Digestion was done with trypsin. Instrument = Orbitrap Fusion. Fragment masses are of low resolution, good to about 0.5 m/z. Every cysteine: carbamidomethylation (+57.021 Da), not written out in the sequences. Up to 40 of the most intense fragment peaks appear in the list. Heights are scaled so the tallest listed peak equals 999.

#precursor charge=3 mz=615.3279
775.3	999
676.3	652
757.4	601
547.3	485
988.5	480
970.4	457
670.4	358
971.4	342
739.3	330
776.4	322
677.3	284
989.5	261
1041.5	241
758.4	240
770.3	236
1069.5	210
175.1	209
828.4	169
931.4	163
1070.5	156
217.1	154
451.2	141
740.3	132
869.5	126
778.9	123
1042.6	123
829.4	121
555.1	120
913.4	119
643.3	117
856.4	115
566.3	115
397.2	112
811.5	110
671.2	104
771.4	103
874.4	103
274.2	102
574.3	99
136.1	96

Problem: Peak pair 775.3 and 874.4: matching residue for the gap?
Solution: For a gap of 99.1, the match is valine (V), with residue mass 99.1.

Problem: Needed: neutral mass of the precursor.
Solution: In daltons, 1842.962, from (m/z − 1.00728) × 3.

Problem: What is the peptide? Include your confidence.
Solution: IRDLGDSVGGVVECIVR
Probability: 0.99

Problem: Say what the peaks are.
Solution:
| m/z | ion |
|---|---|
| 775.3 | y6 |
| 676.3 | y5 |
| 757.4 | b7 |
| 547.3 | y4 |
| 988.5 | y9 |
| 970.4 | b10 |
| 670.4 | b6 |
| 971.4 | b10 13C |
| 739.3 | b7-H2O |
| 776.4 | y6 13C |
| 677.3 | y5 13C |
| 989.5 | y9 13C |
| 1069.5 | b11 |
| 175.1 | y1 |
| 931.4 | y8 |
| 1070.5 | b11 13C |
| 778.9 | y15-H2O 2+ |
| 555.1 | b5 |
| 913.4 | b9 |
| 856.4 | b8 |
| 671.2 | b6 13C |
| 874.4 | y7 |
| 274.2 | y2 |
| 136.1 | b2 2+ |

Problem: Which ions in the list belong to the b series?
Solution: b2, b5, b6, b7, b8, b9, b10 and b11.